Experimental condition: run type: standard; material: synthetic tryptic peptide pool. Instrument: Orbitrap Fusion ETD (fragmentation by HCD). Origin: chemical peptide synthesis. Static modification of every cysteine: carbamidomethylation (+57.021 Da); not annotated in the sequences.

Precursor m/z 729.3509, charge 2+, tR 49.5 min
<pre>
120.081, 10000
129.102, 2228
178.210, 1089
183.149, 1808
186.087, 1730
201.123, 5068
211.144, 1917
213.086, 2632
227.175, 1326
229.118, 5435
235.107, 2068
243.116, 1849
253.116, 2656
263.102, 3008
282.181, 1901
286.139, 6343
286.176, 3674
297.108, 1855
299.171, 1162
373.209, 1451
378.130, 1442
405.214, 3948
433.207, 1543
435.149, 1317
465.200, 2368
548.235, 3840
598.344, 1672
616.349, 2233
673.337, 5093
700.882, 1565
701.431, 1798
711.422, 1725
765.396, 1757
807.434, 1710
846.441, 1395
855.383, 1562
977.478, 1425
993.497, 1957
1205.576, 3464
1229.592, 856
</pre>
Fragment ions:
253.116,y2 +FS
465.200,y4 +PD
855.383,y7 +KDF
1229.592,y10 +FNL
229.118,b2 +VE
846.441,b7
993.497,b8 +F
1205.576,b10 +PD
235.107,y2-H2O
201.123,a2
120.081,F immonium
Plausible peptides:
1. VEFNLKDFPDFS, 0.90
Precursor mass error: -0.1 ppm
Cleavages seen: 5 of 11
Precursor neutral mass: 1456.687 Da
Termini: one end was not made by the enzyme
Order not fixed by the main ion series: V1-E2, F3-L5, K6-D7, P9-D10, F11-S12